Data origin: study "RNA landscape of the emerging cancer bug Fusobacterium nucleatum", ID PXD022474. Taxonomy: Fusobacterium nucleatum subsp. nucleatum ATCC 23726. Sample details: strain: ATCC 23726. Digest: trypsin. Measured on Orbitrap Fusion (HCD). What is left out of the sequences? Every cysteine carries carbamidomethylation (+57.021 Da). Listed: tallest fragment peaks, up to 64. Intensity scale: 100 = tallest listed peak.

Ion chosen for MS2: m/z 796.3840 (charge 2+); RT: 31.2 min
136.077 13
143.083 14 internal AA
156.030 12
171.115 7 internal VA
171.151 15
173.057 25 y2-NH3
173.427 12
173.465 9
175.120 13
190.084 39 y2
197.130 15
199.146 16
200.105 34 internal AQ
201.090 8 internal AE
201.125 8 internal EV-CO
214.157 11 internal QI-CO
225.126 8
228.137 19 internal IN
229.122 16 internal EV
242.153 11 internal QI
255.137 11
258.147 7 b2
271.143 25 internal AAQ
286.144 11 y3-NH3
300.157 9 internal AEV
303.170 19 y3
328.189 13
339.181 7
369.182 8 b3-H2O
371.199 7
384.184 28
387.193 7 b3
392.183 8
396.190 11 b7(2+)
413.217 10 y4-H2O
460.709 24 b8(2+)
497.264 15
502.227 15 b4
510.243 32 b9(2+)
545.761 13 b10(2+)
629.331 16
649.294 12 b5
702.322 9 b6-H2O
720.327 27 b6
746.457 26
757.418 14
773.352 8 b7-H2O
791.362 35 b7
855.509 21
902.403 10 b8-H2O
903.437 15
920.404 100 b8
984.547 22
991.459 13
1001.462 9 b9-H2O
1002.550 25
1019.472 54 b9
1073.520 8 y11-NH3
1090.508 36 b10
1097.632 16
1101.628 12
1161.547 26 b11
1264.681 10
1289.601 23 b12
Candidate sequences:
- KEEDFAAEVAAQING, 0.99
Monoisotopic mass: 1590.7526 Da | Precursor error: +0.6 ppm | Taxon: Fusobacterium nucleatum | Neutral mass: 1590.753 Da | Order not shown by the fragments: K1-E2, N14-G15